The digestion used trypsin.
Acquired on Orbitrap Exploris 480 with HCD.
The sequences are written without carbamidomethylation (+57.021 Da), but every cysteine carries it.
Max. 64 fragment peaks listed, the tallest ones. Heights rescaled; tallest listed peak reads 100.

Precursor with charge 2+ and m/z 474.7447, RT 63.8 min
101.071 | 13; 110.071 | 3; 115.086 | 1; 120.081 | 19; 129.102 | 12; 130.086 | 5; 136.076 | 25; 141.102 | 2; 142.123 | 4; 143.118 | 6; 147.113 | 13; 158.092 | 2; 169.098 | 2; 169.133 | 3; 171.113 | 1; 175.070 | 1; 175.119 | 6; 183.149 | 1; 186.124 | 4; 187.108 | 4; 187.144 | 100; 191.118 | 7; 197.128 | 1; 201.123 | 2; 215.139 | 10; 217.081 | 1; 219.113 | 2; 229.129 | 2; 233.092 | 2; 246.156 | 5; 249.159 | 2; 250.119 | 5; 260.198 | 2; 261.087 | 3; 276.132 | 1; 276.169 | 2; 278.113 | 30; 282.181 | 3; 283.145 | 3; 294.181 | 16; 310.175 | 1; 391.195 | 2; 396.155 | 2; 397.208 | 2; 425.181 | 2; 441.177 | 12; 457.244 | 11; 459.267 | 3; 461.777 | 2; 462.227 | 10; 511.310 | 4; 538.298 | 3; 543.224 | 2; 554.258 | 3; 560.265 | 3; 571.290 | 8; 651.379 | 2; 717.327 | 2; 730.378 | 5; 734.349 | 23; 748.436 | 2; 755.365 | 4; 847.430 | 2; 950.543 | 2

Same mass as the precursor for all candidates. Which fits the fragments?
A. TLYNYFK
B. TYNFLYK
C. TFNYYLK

A

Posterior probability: 0.99
Annotation: [(120.081, "imm(F)"), (129.102, "y1-H2O"), (130.086, "y1-NH3"), (136.076, "imm(Y)"), (147.113, "y1"), (187.144, "a2"), (197.128, "b2-H2O"), (215.139, "b2"), (250.119, "internal YN-CO"), (276.169, "y2-H2O"), (278.113, "internal YN"), (294.181, "y2"), (391.195, "internal LYN"), (425.181, "internal NYF"), (441.177, "internal YNY"), (457.244, "y3"), (554.258, "y4-NH3"), (571.290, "y4"), (717.327, "y5-NH3"), (734.349, "y5"), (847.430, "y6")]